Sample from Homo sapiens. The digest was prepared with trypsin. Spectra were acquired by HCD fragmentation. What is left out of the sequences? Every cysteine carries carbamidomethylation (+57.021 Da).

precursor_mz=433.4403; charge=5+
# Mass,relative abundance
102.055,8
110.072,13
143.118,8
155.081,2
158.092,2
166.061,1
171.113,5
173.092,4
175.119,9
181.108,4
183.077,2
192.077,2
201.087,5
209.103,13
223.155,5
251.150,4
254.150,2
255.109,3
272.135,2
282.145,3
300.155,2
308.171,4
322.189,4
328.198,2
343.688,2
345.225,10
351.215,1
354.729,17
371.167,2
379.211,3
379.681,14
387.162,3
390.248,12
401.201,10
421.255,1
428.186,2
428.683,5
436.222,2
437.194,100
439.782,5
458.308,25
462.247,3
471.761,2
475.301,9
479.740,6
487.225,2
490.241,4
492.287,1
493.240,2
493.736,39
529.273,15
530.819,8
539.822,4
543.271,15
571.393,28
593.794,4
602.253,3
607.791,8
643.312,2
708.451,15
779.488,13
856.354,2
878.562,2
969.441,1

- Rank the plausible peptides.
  {"DRDSQRDLVEAVAHILGIR": 0.99}

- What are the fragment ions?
  102.06,immonium E
110.07,immonium H
143.12,int(AV-CO)
158.09,y(1)-NH3
171.11,int(AV)
173.09,int(EA-CO)
175.12,y(1)
181.11,int(AH-CO)
183.08,int(EA-H2O)
201.09,int(EA)
209.10,int(AH)
223.16,int(HI-CO)
251.15,int(HI)
255.11,b(2)-NH3
272.14,b(2)
282.15,int(VEA-H2O)
300.16,int(VEA)
308.17,int(VAH)
322.19,int(AHI)
328.20,y(3)-NH3
345.23,y(3)
354.73,y(6) 2+
371.17,b(6)-NH3 2+
379.21,y(17) 5+
379.68,b(6) 2+
387.16,b(3)
390.25,y(7) 2+
421.26,int(VAHI)
428.19,b(7)-H2O 2+
428.68,b(7)-NH3 2+
437.19,b(7) 2+
439.78,y(8) 2+
458.31,y(4)
475.30,y(9) 2+
487.23,int(RDSQ)
493.74,b(8) 2+
530.82,y(10)-H2O 2+
539.82,y(10) 2+
543.27,b(9) 2+
571.39,y(5)
602.25,b(5)
607.79,b(10) 2+
643.31,b(11) 2+
708.45,y(6)
779.49,y(7)
856.35,b(7)-NH3
878.56,y(8)
969.44,b(8)-NH3